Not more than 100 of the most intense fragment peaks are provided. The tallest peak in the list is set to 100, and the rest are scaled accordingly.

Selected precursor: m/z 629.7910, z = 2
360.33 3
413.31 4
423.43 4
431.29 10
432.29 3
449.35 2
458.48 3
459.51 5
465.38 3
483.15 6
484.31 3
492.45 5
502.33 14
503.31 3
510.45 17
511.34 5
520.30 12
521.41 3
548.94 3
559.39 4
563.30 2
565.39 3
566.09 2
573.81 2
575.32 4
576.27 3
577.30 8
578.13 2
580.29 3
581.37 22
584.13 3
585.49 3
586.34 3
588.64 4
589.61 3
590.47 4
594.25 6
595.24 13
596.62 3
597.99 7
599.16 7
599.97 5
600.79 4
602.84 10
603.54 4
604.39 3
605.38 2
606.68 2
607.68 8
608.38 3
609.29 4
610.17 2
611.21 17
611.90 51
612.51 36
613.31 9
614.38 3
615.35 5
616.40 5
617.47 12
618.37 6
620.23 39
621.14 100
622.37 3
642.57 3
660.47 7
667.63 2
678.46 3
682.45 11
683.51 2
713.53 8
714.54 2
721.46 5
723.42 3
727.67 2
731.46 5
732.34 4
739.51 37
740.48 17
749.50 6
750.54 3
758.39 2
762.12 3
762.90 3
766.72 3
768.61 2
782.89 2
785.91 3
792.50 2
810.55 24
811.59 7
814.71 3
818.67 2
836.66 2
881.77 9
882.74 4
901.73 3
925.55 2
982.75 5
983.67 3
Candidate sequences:
  EFTAAGTASTM[Oxidation]R	99%
Calculated mass: 1257.5660 Da; Error: +1.2 ppm; Backbone bonds with an ion: 7 of 11; Residues whose order the peaks leave open: E1-T3, T10-R12
Matched peaks: 621.14 prec-H2O++; 739.51 y7+; 810.55 y8+; 581.37 y5+; 510.45 y4+; 740.48 y7+ isotope; 502.33 b5-H2O+; 520.30 b5+; 682.45 y6+; 431.29 b4-H2O+; 881.77 y9+; 577.30 b6+; 660.47 b7-H2O+; 811.59 y8+ isotope; 749.50 b8+; 511.34 y4+ isotope; 731.46 b8-H2O+; 882.74 y9+ isotope; 559.39 b6-H2O+; 423.43 y3+; 360.33 b3-H2O+; 432.29 b4-H2O+ isotope; 503.31 b5-H2O+ isotope; 750.54 b8+ isotope; 521.41 b5+ isotope; 678.46 b7+; 449.35 b4+; 578.13 b6+ isotope; 683.51 y6+ isotope

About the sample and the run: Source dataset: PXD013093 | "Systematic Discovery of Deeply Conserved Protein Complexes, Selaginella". Taxonomy: Selaginella moellendorffii. The sample: run type: fraction series; material: green tissue; extract: native protein extract, size exclusion chromatography; fraction: SEC fraction 23. Protein cleavage by trypsin. Instrument used: Orbitrap Fusion Lumos. Fragment tolerance: 0.5 m/z.